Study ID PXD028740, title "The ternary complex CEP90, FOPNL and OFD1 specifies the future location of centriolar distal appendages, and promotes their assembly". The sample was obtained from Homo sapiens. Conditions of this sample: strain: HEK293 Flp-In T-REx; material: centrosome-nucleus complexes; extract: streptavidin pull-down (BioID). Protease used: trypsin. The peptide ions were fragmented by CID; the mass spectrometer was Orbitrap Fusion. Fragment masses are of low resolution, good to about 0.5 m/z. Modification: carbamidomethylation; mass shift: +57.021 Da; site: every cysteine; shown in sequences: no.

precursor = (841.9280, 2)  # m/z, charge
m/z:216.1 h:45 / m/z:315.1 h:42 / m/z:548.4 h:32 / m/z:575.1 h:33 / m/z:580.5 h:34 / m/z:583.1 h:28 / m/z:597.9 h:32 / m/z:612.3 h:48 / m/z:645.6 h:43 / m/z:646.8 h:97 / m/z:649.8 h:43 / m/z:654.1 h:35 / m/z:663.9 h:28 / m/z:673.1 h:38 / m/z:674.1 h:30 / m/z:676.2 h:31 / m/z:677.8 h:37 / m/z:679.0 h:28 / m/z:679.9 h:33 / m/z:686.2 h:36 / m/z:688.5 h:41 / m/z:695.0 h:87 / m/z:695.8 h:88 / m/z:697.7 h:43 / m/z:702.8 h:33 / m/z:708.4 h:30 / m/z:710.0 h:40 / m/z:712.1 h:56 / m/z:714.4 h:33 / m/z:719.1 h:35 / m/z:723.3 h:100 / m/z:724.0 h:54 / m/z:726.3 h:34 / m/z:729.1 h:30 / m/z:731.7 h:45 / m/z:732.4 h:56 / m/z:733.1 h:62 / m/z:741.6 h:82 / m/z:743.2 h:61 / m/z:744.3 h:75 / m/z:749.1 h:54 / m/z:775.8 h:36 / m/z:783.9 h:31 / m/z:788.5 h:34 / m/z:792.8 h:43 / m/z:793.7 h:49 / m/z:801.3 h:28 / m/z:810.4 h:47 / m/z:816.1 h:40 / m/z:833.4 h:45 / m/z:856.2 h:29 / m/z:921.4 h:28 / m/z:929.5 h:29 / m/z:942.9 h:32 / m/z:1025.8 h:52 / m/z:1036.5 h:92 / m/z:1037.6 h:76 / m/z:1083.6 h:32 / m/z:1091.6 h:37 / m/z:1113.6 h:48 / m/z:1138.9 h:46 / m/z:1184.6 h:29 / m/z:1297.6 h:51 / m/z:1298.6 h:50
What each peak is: 1036.5 -> y11, 1297.6 -> y13 +NF, 216.1 -> b2 +TN, 315.1 -> b3 +V, 744.3 -> b7, 801.3 -> b8 +G, 921.4 -> b9-NH3 or y10-H2O, 1037.6 -> y11 M+1, 1298.6 -> y13 M+1
Candidate sequences:
1) TNVANFPGHSGPITSIA, probability 0.98
PTMs: none
Formula: C74H115N21O24
Monoisotopic mass: 1681.8424 Da
Error: -0.6 ppm
Matched intensity: 17%
Measured neutral mass: 1681.841 Da